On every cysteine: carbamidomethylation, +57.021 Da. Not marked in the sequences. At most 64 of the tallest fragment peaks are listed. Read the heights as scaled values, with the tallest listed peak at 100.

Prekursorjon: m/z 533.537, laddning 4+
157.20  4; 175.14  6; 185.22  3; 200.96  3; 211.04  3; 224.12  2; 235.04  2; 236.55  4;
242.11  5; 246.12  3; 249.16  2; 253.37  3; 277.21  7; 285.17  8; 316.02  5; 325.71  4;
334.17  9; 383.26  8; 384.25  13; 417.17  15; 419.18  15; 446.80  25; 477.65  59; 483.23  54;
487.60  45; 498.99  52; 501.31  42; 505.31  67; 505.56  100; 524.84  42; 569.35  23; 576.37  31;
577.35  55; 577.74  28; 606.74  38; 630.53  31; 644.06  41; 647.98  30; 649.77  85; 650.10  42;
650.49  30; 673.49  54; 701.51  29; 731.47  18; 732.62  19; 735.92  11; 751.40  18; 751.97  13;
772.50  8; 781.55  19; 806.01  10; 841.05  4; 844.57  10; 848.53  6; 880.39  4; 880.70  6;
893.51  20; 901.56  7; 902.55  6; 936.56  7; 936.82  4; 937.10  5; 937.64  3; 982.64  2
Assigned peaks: 157.20 a2; 185.22 b2; 242.11 y2-H2O; 384.25 y4-H2O; 419.18 b8(2+); 477.65 b14(3+); 498.99 y15(3+); 501.31 b15(3+); 577.35 b17(3+); 606.74 y18(3+); 630.53 y6; 647.98 y13(2+); 649.77 y19(3+); 673.49 y20(3+); 701.51 y7; 751.40 b15(2+); 841.05 y17(2+); 936.56 b19(2+)
Candidate peptides: {"IAEHADLSRTAAGHALDAALK": 0.90}
PTMs: none
Chemical formula: C91H151N29O30
From protein: DNA-binding protein HU (BAE27_06535, A0A1E7YVE8)
Precursor neutral mass: 2130.119 Da
Order not fixed by the main ion series: A5-D6, L7-S8, R9-H14, L16-D17, L20-K21

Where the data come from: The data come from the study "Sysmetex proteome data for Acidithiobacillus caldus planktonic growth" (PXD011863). The sample originates from Acidithiobacillus caldus. The sample: material: planktonic cells. Proteolytic enzyme: trypsin. Spectra were acquired on LTQ Orbitrap Elite. Low-resolution MS/MS; allow 0.5 m/z on fragment masses.